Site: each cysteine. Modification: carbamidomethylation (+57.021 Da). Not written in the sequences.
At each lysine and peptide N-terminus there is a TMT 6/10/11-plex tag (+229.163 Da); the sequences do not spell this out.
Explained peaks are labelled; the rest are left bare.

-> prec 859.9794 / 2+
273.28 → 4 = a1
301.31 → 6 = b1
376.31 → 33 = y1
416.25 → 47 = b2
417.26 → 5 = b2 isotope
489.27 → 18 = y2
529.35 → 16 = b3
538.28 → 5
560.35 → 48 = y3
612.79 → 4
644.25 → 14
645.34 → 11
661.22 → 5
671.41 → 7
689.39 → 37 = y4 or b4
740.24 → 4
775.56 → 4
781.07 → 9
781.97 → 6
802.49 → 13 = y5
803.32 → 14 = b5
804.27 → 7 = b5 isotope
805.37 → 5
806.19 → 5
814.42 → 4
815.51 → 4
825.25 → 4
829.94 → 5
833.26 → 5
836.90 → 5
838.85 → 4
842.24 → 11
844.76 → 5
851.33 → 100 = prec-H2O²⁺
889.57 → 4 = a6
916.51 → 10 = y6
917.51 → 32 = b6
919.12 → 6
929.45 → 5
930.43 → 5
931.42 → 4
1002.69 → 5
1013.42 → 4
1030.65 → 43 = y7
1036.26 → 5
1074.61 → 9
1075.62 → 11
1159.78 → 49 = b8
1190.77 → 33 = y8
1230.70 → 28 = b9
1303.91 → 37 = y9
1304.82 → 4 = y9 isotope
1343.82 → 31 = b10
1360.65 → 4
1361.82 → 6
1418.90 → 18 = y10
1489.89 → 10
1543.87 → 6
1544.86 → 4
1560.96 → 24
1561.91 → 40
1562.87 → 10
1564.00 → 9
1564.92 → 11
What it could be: {"ADLCNNIEALK": 0.99}
PTMs: only the fixed ones
Calculated monoisotopic mass: 1717.9439 Da
Error: +0.2 ppm
Backbone bonds with an ion: 9 of 10
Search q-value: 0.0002
Precursor neutral mass: 1717.944 Da
Order not shown by the fragments: I7-E8

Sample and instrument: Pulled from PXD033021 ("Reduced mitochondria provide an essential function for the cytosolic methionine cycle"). The sample derives from Paratrimastix pyriformis. The sample: material: cells; tmt channels: differential centrifugation subcellular fractions (LOPIT). The peptides come from proteins digested with trypsin. Spectra were recorded on Orbitrap Fusion using CID fragmentation. Expect fragment mass errors of up to 0.5 m/z.